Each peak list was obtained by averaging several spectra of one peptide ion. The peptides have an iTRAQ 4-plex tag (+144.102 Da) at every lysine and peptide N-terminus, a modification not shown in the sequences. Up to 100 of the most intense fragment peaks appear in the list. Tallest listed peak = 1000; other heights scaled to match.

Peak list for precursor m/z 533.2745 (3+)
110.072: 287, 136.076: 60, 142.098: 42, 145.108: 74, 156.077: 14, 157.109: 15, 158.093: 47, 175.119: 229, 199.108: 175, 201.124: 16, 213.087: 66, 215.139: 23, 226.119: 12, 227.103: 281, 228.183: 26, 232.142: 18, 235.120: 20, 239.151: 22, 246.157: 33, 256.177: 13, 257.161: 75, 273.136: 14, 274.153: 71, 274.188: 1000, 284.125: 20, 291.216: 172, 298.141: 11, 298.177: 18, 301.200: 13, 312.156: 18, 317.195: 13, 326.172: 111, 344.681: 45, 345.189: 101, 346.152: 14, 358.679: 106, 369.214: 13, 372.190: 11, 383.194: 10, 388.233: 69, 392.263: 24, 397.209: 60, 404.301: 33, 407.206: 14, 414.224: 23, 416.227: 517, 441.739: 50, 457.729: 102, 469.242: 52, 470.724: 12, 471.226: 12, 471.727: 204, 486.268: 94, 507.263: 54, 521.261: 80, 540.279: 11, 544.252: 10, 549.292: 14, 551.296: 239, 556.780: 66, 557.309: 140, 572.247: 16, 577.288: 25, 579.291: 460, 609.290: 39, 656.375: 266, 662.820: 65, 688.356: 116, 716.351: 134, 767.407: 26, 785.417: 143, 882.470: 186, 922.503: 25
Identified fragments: 175.119 y1; 274.188 y2; 486.268 y4; 557.309 y5; 656.375 y6; 785.417 y7; 882.470 y8; 441.739 y8^2+; 274.153 b1; 345.189 b2; 416.227 b3; 579.291 b4; 716.351 b5; 358.679 b5^2+; 407.206 b6^2+; 471.727 b7^2+; 521.261 b8^2+; 556.780 b9^2+; 662.820 b11^2+; 157.109 y1-H2O; 158.093 y1-NH3; 256.177 y2-H2O; 257.161 y2-NH3; 372.190 y3-NH3; 469.242 y4-NH3; 540.279 y5-NH3; 767.407 y7-H2O; 246.157 a1; 317.195 a2; 388.233 a3; 551.296 a4; 688.356 a5; 199.108 internal PE-CO; 213.087 internal PD; 227.103 internal PE; 235.120 internal HP; 284.125 internal APD; 312.156 internal PDV; 326.172 internal PEV; 383.194 internal VAPD; 397.209 internal PEVA; 609.290 internal PEVAPD; 110.072 H immonium; 136.076 Y immonium; 145.108 intact tag
Candidates:
1) EAAYHPEVAPDVR: secure
Theoretical neutral mass: 1596.8018 Da | Order not shown by the fragments: P10-D11

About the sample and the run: Species: Plasmodium falciparum. Peptide fragmentation: HCD.